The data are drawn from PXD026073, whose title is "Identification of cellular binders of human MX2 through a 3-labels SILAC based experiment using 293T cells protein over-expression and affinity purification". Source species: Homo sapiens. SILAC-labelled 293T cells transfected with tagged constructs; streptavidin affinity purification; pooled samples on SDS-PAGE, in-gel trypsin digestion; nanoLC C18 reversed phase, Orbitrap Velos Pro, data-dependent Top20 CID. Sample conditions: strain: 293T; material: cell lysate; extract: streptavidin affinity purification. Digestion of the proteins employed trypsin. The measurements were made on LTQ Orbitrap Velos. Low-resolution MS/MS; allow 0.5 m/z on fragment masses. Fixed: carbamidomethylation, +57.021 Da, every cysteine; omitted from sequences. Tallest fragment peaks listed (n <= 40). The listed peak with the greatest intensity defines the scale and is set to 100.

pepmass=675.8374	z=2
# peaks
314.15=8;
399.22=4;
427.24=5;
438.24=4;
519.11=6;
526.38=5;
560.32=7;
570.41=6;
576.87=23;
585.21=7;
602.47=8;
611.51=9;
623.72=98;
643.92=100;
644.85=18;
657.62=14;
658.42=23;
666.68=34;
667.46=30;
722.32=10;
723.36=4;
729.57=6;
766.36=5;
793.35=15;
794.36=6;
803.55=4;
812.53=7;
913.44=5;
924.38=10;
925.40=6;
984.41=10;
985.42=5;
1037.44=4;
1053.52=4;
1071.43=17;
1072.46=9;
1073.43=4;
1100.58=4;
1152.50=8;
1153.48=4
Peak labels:
b3	314.15
a4	399.22
b4	427.24
y4	438.24
y10^2	576.87
y5	585.21
precursor-H2O^2	666.68
y6	722.32
y6 13C	723.36
b7	766.36
y7	793.35
y7 13C	794.36
b8	913.44
y8	924.38
y8 13C	925.40
b9	984.41
b9 13C	985.42
y9	1037.44
b10-H2O	1053.52
b10	1071.43
b10 13C	1072.46
y10	1152.50
y10 13C	1153.48
Best match: VVDLMAHM[Oxidation]ASK[Label:2H(4)]E (0.99)
Formula: C56H91[2H]4N15O19S2
Error: -1.4 ppm
Share of listed intensity explained: 37%
Bond coverage: 9 of 11
Source protein: Glyceraldehyde-3-phosphate dehydrogenase (GAPDH, P04406)
Precursor neutral mass: 1349.660 Da
Order taken from the database: K11-E12